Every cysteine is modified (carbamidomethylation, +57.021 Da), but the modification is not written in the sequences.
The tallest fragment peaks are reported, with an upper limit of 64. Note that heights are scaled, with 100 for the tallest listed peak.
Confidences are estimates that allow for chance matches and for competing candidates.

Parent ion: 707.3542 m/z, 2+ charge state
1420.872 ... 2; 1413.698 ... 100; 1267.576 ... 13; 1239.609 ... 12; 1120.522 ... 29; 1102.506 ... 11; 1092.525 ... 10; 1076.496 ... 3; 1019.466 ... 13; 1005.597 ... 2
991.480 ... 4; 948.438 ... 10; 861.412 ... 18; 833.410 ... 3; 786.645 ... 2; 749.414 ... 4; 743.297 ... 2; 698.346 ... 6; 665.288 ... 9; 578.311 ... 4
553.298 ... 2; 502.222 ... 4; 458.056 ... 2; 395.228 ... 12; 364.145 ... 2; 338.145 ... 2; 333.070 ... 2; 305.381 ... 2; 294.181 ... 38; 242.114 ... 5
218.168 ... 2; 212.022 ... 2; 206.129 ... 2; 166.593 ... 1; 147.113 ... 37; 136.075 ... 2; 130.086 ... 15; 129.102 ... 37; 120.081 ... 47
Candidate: [Acetyl]-SESRYPVSATFK - confident
PTMs: acetylation on the N-terminus; Intensity explained: 91%; Protein match: Uncharacterized protein (NVIE_020700, A0A060HME5); Measured neutral mass: 1412.694 Da
Annotated peaks: imm. F = 120.081; y1-H2O = 129.102; y1-NH3 = 130.086; imm. Y = 136.075; y1 = 147.113; y2 = 294.181; y3 = 395.228; b4 = 502.222; y5 = 553.298; y10^2 = 578.311; b5 = 665.288; precursor-H2O^2 = 698.346; y7 = 749.414; a7 = 833.410; b7 = 861.412; b8 = 948.438; a9 = 991.480; b9 = 1019.466; a10 = 1092.525; b10-H2O = 1102.506; b10 = 1120.522; b11 = 1267.576; precursor = 1413.698

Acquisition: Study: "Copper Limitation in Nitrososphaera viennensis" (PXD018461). The material is from Nitrososphaera viennensis EN76. Recorded for this sample: strain: EN76; material: cells; treatment: copper limitation (TETA chelator); time: 13 days; extract: TRIzol protein extract. The digestion used trypsin. Source instrument: Q Exactive Plus. The peak lists were processed by MaxQuant, which moves fragments of known charge to their 1+ m/z.